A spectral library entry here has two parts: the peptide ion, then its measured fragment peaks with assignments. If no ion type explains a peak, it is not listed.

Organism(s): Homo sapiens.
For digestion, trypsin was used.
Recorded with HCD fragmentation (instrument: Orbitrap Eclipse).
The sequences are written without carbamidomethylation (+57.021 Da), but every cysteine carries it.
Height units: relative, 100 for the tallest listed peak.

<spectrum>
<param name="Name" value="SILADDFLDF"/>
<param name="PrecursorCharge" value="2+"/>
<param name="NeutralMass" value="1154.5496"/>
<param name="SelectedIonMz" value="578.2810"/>
<ms2>
<Peak mz="86.096" intensity="37" annotation="imm(L/I)"/>
<Peak mz="120.081" intensity="96" annotation="imm(F)"/>
<Peak mz="157.133" intensity="6" annotation="internal LA-CO"/>
<Peak mz="166.086" intensity="100" annotation="y1"/>
<Peak mz="173.128" intensity="60" annotation="a2"/>
<Peak mz="185.129" intensity="6" annotation="internal LA"/>
<Peak mz="201.123" intensity="40" annotation="b2"/>
<Peak mz="229.119" intensity="13" annotation="internal LD"/>
<Peak mz="263.103" intensity="15" annotation="y2-H2O"/>
<Peak mz="281.114" intensity="77" annotation="y2"/>
<Peak mz="296.198" intensity="4" annotation="b3-H2O"/>
<Peak mz="300.157" intensity="6" annotation="internal LAD"/>
<Peak mz="302.099" intensity="12" annotation="internal ADD"/>
<Peak mz="314.208" intensity="18" annotation="b3"/>
<Peak mz="376.188" intensity="8" annotation="y3-H2O"/>
<Peak mz="378.131" intensity="9" annotation="internal DDF"/>
<Peak mz="385.246" intensity="8" annotation="b4"/>
<Peak mz="394.197" intensity="5" annotation="y3"/>
<Peak mz="415.183" intensity="10" annotation="internal LADD"/>
<Peak mz="449.170" intensity="5" annotation="internal ADDF"/>
<Peak mz="491.215" intensity="7" annotation="internal DDFL"/>
<Peak mz="500.276" intensity="9" annotation="b5"/>
<Peak mz="541.268" intensity="6" annotation="y4"/>
<Peak mz="597.292" intensity="8" annotation="b6-H2O"/>
<Peak mz="615.301" intensity="7" annotation="b6"/>
<Peak mz="744.362" intensity="14" annotation="b7-H2O"/>
<Peak mz="762.372" intensity="19" annotation="b7"/>
<Peak mz="842.351" intensity="4" annotation="y7"/>
<Peak mz="857.444" intensity="11" annotation="b8-H2O"/>
<Peak mz="875.455" intensity="19" annotation="b8"/>
<Peak mz="955.454" intensity="5" annotation="y8"/>
<Peak mz="990.483" intensity="39" annotation="b9"/>
</ms2>
</spectrum>
Reliability: near certain, 99%

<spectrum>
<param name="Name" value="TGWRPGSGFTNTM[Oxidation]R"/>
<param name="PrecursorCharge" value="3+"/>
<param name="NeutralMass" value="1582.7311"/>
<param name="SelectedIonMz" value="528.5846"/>
<ms2>
<Peak mz="120.080" intensity="40" annotation="imm(F)"/>
<Peak mz="159.076" intensity="14" annotation="b2"/>
<Peak mz="159.091" intensity="19" annotation="imm(W)"/>
<Peak mz="175.118" intensity="22" annotation="y1"/>
<Peak mz="212.103" intensity="12" annotation="y3²⁺"/>
<Peak mz="400.201" intensity="9" annotation="b8²⁺"/>
<Peak mz="473.246" intensity="25" annotation="y4-CH4SO"/>
<Peak mz="501.254" intensity="9" annotation="b4"/>
<Peak mz="522.588" intensity="35" annotation="prec-H2O³⁺"/>
<Peak mz="537.250" intensity="21" annotation="y4"/>
<Peak mz="574.298" intensity="100" annotation="y5-CH4SO"/>
<Peak mz="638.293" intensity="23" annotation="y5"/>
<Peak mz="681.341" intensity="9" annotation="y12-CH4SO²⁺"/>
<Peak mz="704.324" intensity="13" annotation="y12-H2O²⁺"/>
<Peak mz="709.851" intensity="11" annotation="y13-CH4SO²⁺"/>
<Peak mz="713.339" intensity="26" annotation="y12²⁺"/>
<Peak mz="741.850" intensity="16" annotation="y13²⁺"/>
<Peak mz="781.383" intensity="10" annotation="b8-H2O"/>
<Peak mz="799.388" intensity="22" annotation="b8"/>
<Peak mz="918.461" intensity="10" annotation="a9"/>
<Peak mz="946.461" intensity="13" annotation="b9"/>
</ms2>
</spectrum>
Reliability: near certain, 99%

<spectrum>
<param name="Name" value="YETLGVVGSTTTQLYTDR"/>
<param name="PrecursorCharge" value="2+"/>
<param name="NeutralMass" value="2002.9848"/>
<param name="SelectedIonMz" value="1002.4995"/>
<ms2>
<Peak mz="136.075" intensity="59" annotation="imm(Y)"/>
<Peak mz="175.119" intensity="37" annotation="y1"/>
<Peak mz="265.118" intensity="20" annotation="a2"/>
<Peak mz="272.160" intensity="17" annotation="internal TLG"/>
<Peak mz="293.114" intensity="35" annotation="b2"/>
<Peak mz="376.150" intensity="30" annotation="b3-H2O"/>
<Peak mz="391.193" intensity="22" annotation="y3"/>
<Peak mz="394.163" intensity="24" annotation="b3"/>
<Peak mz="554.261" intensity="15" annotation="y4"/>
<Peak mz="645.327" intensity="13" annotation="b6-H2O"/>
<Peak mz="663.339" intensity="21" annotation="b6"/>
<Peak mz="762.408" intensity="11" annotation="b7"/>
<Peak mz="896.444" intensity="23" annotation="y7"/>
<Peak mz="993.479" intensity="15" annotation="prec-H2O²⁺"/>
<Peak mz="994.004" intensity="17" annotation="prec-NH3²⁺"/>
<Peak mz="997.485" intensity="23" annotation="y8"/>
<Peak mz="1098.539" intensity="14" annotation="y9"/>
<Peak mz="1185.586" intensity="21" annotation="y10"/>
<Peak mz="1242.598" intensity="100" annotation="y11"/>
<Peak mz="1341.669" intensity="76" annotation="y12"/>
<Peak mz="1497.753" intensity="25" annotation="y14"/>
<Peak mz="1498.767" intensity="31" annotation="y14 iso1"/>
</ms2>
</spectrum>
Reliability: near certain, 99%